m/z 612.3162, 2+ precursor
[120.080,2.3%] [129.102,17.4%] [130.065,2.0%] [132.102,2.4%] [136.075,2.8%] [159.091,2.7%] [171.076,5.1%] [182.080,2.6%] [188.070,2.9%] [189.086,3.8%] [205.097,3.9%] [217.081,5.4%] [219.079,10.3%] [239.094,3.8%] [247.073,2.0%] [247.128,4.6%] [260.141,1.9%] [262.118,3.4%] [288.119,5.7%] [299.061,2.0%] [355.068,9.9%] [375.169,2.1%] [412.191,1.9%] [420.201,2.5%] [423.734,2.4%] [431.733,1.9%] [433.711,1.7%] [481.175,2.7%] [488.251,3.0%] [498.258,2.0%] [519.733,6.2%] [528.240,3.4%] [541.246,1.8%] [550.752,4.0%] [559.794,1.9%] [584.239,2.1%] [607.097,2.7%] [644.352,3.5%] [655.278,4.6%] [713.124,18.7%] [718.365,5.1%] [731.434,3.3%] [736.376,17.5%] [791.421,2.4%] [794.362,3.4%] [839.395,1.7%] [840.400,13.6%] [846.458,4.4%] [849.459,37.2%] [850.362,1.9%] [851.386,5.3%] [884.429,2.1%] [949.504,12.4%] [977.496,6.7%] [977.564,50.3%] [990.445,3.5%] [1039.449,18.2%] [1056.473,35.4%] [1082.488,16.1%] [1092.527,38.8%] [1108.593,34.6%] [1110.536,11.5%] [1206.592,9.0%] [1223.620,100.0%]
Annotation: 120.080 is immonium F; 132.102 is y1; 159.091 is immonium W; 219.079 is a2; 247.073 is b2; 247.128 is y2; 375.169 is b3; 488.251 is b4; 644.352 is b5; 718.365 is y5-H2O; 736.376 is y5; 791.421 is b6; 849.459 is y6; 949.504 is a7; 977.496 is b7; 1092.527 is b8; 1108.593 is y8; 1223.620 is parent
Shortlist:
  DMKIRFWDL 99%
Formula: C57H86N14O14S; Calculated mass: 1222.6169 Da; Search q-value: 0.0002

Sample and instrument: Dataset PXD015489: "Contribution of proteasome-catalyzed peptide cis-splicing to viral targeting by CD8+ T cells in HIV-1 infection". Taxonomy: Homo sapiens. Sample conditions: strain: C8166; material: T cell line cells; treatment: HIV-1 IIIB infection; extract: HLA class I-bound peptides (W6/32 immunoprecipitation). Digestion: none; peptides measured without protease treatment. MS used: Orbitrap Fusion Lumos.